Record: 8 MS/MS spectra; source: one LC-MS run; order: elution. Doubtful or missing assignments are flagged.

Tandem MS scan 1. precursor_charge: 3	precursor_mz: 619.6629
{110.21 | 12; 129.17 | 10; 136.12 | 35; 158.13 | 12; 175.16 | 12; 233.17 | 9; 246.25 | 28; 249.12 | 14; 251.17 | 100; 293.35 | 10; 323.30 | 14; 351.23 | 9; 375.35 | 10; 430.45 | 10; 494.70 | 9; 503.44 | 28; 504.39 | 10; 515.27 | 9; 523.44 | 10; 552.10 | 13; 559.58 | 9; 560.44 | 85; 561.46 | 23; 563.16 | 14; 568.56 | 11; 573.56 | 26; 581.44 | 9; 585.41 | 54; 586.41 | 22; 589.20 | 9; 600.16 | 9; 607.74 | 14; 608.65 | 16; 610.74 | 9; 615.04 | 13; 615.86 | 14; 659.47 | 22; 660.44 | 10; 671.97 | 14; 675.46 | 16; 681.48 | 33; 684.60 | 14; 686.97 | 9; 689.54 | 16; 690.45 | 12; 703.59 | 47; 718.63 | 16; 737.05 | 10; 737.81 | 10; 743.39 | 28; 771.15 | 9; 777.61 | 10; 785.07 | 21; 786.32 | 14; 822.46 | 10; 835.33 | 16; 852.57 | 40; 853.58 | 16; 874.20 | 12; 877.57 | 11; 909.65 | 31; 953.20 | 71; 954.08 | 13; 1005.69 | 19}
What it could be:
1. TSVYR[Methyl]QQQPAVPQGQR 0.80
Observed mass: 1855.967 Da
Assignments: y5 (585.41) | y8 (852.57) | immonium Y (136.12) | b8++ (503.44) | y5 isotope (586.41) | b8 (1005.69) | y14++ (835.33) | y8 isotope (853.58) | y6 (684.60) | b9++ (552.10) | y1 (175.16) | b7 (877.57) | b6++ (375.35) | y5++ (293.35)

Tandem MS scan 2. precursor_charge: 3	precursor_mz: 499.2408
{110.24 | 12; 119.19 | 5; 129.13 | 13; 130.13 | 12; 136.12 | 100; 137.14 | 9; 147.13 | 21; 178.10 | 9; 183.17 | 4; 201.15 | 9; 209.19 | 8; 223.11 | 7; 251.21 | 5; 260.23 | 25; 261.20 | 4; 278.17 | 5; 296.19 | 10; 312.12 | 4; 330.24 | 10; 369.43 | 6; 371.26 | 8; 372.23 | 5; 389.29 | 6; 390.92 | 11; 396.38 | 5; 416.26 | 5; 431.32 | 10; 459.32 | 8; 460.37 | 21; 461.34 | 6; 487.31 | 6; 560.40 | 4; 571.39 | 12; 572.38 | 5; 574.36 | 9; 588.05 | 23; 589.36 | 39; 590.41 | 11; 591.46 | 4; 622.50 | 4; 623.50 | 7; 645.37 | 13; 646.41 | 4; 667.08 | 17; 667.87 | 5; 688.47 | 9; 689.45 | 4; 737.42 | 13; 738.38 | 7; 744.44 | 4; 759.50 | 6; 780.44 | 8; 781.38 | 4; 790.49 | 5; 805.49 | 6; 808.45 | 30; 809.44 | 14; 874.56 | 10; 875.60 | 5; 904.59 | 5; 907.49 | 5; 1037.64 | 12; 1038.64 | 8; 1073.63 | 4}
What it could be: unassigned
Observed mass: 1494.701 Da

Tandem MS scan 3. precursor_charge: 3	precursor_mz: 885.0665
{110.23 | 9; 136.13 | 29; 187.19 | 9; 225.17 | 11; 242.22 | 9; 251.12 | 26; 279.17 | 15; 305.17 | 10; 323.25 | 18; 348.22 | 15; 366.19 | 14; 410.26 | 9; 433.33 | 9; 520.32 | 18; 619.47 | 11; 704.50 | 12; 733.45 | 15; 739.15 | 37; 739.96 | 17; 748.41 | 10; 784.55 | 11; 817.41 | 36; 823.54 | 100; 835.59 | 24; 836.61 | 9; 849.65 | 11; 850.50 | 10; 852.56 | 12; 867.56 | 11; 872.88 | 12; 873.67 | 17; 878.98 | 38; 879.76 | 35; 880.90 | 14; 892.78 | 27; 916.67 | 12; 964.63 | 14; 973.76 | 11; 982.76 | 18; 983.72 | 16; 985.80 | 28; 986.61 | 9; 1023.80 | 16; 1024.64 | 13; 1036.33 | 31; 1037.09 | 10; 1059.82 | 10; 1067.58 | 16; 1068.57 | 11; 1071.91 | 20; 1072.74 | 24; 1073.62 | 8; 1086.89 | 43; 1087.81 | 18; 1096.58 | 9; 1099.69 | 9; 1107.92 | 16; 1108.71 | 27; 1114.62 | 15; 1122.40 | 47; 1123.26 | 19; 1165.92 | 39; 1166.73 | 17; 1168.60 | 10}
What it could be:
1. VSGGSTHGTWGSLQETCESEVSGTQK selected as M+1 0.90
Observed mass: 2652.178 Da (M+1 peak)
Assignments: p-H2O+++ (878.98) | y18++ (985.80) | y8 (835.59) | y5 (520.32) | y10 (1067.58) | b12 (1114.62) | y9 (964.63) | b9 or b16-H2O++ (784.55) | y10 isotope (1068.57) | y6 (619.47) | y7 (748.41) | y11 (1168.60) | y8 isotope (836.61) | y4 (433.33) | b2 (187.19) | immonium H (110.23)

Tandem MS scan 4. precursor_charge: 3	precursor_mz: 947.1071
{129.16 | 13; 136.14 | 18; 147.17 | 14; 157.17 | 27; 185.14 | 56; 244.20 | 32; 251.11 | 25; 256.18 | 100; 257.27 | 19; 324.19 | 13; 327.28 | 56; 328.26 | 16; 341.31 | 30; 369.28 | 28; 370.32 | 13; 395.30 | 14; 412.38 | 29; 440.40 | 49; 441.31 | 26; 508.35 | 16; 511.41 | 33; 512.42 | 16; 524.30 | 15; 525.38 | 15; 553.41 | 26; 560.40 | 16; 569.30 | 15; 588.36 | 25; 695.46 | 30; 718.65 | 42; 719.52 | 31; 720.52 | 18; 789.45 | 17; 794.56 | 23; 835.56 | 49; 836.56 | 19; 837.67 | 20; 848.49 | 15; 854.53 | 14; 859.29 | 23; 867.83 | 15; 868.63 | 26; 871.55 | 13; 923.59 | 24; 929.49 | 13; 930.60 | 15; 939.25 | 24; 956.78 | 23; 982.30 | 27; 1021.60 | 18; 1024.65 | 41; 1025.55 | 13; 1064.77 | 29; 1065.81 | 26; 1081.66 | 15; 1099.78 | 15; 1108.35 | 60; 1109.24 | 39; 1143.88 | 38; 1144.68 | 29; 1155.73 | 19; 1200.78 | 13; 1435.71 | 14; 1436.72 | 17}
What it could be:
1. LAALALASSEN[+0.9840]SSSTPEECEEMSEKPK 0.55
2. LAALALASSENSSSTPEECEEMSEKPK selected as M+1 0.35
Either deamidation, or the instrument picked a heavier isotope.
Observed mass: 2838.299 Da
Assignments (best match): b3 (256.18) | y20++ (1108.35) | b2 (185.14) | b5 (440.40) | y12++ (718.65) | b11-H2O (1024.65) | y21++ (1143.88) | y2 (244.20) | a4 (341.31) | b4 (369.28) | a2 (157.17) | b6 (553.41) | y5 (588.36) | y17++ (956.78) | y18++ (1021.60) | y7 (848.49) | y12 (1435.71) | y1 (147.17) | y22++ (1200.78) | y1-H2O (129.16) | b18-H2O++ (871.55)

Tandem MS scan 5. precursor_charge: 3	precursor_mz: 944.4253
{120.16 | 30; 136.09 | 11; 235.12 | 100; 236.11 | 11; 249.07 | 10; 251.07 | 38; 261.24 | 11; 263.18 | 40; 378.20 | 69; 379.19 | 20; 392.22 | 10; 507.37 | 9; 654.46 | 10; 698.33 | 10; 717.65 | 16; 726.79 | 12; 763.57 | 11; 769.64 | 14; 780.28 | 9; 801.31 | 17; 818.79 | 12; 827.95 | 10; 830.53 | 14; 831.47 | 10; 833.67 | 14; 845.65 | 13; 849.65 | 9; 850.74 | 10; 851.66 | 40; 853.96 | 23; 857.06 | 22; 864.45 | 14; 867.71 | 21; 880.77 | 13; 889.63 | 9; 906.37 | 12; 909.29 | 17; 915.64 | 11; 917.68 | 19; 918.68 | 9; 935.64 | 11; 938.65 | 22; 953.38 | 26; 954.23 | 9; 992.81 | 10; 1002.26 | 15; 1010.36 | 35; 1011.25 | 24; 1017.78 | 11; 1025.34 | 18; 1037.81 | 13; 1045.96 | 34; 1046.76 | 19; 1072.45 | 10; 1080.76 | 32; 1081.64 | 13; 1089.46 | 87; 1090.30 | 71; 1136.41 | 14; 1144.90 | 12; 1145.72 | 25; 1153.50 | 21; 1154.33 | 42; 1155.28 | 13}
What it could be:
1. DFDFESANAQFN[Deamidated]KEEIDREFHNK 0.65
2. DFDFESANAQFNKEEIDREFHN[Deamidated]K 0.15
Positional isomers that this scan does not fully resolve.
Observed mass: 2830.254 Da
Assignments (best match): a2 (235.12) | y18++ (1089.46) | b3 (378.20) | y19++ (1154.33) | b2 (263.18) | y16++ (1010.36) | y17++ (1045.96) | immonium F (120.16) | y15++ (953.38) | y13++ (853.96) | p-H2O+++ (938.65) | b3 isotope (379.19) | y6 (830.53) | y22+++ (906.37) | y18+++ (726.79) | y2 (261.24) | y6 isotope (831.47) | y12++ (780.28)

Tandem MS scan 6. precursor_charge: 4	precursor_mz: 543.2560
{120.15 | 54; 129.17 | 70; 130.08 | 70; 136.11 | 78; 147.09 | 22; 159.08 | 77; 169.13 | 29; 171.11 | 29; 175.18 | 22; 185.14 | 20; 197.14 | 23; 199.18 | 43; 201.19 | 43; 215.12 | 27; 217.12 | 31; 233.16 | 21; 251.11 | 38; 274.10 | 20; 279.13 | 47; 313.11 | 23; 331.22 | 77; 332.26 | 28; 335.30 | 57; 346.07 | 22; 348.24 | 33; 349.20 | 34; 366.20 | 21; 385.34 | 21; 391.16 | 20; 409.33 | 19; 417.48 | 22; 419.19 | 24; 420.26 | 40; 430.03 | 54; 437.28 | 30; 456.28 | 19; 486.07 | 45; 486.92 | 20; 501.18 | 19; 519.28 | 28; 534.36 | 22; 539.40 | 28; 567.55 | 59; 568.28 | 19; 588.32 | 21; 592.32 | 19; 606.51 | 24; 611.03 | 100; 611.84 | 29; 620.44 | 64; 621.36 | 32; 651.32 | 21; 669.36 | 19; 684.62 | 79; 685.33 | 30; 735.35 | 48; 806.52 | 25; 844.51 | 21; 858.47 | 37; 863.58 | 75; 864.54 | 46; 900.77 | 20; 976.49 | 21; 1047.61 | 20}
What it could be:
1. SEEIEITFSYWDGSGHRR selected as M+1 0.99
Theoretical neutral mass: 2167.9923 Da
Intensity explained: 32%
Observed mass: 2168.995 Da (M+1 peak)
Order taken from the database: S1-E2, I4-E5, I6-T7, Y10-D12, G13-H16
Assignments: y10++ (611.03) | y11++ (684.62) | immonium Y (136.11) | y2 (331.22) | immonium W (159.08) | y9++ (567.55) | y6++ (335.30) | immonium F (120.15) | b2 (217.12) | y2-H2O (313.11) | y1 (175.18) | b3 (346.07) | b5 (588.32) | y6-H2O (651.32) | y6 (669.36)

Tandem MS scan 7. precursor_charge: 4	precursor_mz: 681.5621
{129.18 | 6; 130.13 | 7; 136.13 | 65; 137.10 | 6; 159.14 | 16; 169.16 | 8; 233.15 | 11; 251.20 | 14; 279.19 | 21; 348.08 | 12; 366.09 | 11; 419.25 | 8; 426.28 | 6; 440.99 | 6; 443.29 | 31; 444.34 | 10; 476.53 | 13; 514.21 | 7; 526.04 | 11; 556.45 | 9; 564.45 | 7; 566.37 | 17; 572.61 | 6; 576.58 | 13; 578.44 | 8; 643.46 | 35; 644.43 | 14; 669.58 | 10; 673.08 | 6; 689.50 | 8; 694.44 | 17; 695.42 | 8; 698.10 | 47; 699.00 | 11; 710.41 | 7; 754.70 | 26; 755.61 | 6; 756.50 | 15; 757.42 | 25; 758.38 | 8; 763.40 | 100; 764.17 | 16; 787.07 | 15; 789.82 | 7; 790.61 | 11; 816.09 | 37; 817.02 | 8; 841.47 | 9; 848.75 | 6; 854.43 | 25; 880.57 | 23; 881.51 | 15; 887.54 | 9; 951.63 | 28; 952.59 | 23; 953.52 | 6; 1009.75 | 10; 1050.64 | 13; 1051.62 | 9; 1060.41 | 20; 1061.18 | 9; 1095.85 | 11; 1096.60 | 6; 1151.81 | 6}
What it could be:
1. YDSAPATDGSGTALGWTVAWKNNYR, carrying a sodium ion in place of a proton (+21.982 Da) at an undetermined site 0.90
Observed mass: 2722.219 Da
Assignments: y21+++ (763.40) | immonium Y (136.13) | y11++ (698.10) | y23+++ (816.09) | y7 (951.63) | y12++ (754.70) | y24+++ (854.43) | y6 (880.57) | b2 (279.19) | y19++ (1060.41) | y5 (694.44) | y4 (566.37) | immonium W (159.14) | y6 isotope (881.51) | b16++ or y22+++ (787.07) | a2 (251.20) | y9++ (576.58) | y8 (1050.64) | y7++ (476.53) | b3 (366.09) | y20++ (1095.85) | y8++ (526.04) | y18++ (1009.75) | y10++ (669.58) | y8 isotope (1051.62) | y5 isotope (695.42) | b4-H2O (419.25) | b12-H2O++ (564.45) | y6++ (440.99) | y9 (1151.81)

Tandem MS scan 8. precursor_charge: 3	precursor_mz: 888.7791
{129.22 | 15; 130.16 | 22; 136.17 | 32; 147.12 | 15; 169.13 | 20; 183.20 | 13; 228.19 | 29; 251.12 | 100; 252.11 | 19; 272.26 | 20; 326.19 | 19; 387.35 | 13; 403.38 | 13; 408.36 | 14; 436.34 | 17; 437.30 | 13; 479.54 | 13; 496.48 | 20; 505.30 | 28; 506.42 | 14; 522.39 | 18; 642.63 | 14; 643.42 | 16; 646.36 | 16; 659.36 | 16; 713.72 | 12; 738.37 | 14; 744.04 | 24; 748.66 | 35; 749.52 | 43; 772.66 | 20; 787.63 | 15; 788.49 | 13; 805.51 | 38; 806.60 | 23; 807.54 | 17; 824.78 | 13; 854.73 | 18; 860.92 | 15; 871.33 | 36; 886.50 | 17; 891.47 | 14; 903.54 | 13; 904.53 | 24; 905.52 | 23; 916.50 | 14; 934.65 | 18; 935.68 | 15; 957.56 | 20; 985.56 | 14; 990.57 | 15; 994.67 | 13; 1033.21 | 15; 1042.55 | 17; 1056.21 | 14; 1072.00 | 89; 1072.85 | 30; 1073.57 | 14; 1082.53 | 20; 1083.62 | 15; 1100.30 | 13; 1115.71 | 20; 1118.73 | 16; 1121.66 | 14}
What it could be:
1. GPGNPVPGPLAPLPDYMSEEKLQ[Deamidated]EK 0.70
2. GPGNPVPGPLAPLPDYMSEEKLQEK selected as M+1 0.10
Either deamidation, or the instrument picked a heavier isotope.
Observed mass: 2663.315 Da
Assignments (best match): y19++ (1072.00) | y12++ (749.52) | immonium Y (136.17) | b6-NH3 (505.30) | y7 (904.53) | b11 (957.56) | y8++ (496.48) | b4 (326.19) | b6 (522.39) | y14++ (854.73) | b10 (886.50) | y10++ (643.42) | y5 (646.36) | b8-NH3 (659.36) | y1-H2O (129.22) | y1 (147.12) | y20++ or b22-H2O++ (1121.66)

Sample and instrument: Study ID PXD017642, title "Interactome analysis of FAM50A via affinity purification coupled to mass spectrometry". Sample organism: Homo sapiens. Conditions of this sample: strain: HEK-293T/17; material: cells, whole-cell extract; extract: streptavidin affinity purification, on-bead tryptic digest. The protein sample was treated with trypsin for digestion. Spectra were acquired by HCD fragmentation; the instrument was Orbitrap Fusion. Fragments were measured at unit resolution, so match them within 0.5 m/z.